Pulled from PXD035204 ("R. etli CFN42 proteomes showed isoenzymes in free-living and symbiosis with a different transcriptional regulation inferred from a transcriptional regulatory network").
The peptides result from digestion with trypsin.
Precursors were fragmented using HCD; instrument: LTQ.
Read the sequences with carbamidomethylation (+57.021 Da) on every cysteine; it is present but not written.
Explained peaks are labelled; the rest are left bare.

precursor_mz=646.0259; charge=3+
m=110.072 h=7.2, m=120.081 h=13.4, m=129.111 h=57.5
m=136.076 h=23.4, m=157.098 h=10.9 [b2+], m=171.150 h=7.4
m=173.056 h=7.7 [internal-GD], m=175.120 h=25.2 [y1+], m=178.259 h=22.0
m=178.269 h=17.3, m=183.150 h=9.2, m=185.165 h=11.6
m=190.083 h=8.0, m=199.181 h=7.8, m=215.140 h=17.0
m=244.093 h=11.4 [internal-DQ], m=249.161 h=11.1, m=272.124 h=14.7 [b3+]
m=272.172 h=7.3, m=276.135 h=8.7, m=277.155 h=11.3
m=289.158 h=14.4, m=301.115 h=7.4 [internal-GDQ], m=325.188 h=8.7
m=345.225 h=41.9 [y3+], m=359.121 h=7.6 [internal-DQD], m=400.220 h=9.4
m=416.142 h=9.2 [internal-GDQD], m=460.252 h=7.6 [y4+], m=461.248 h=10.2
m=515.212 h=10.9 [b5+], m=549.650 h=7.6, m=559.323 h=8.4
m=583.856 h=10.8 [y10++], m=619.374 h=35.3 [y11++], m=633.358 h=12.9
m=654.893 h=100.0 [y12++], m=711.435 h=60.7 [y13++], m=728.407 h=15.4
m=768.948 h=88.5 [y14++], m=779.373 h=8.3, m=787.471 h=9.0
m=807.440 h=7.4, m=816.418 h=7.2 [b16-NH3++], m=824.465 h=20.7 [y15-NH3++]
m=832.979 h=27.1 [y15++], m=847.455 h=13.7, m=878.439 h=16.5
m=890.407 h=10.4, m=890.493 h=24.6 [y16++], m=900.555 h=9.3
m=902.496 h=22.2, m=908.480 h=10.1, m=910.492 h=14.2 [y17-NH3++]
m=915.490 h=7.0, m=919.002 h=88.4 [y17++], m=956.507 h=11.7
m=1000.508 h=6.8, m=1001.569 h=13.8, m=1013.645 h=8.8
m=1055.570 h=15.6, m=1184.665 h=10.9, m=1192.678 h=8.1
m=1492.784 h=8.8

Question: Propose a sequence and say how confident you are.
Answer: VGDQDIAAQIRPVLN(deam)GLR
Match probability: 98%

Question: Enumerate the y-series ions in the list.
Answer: y1, y3, y4, y10, y11, y12, y13, y14, y15, y16 and y17.

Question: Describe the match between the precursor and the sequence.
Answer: The calculated m/z equals 646.0252; accordingly, the error equals +1.1 ppm.

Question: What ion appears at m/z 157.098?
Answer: The peak at m/z 157.098 comes from b2+, that is, the first 2 residues (VG), charge 1+.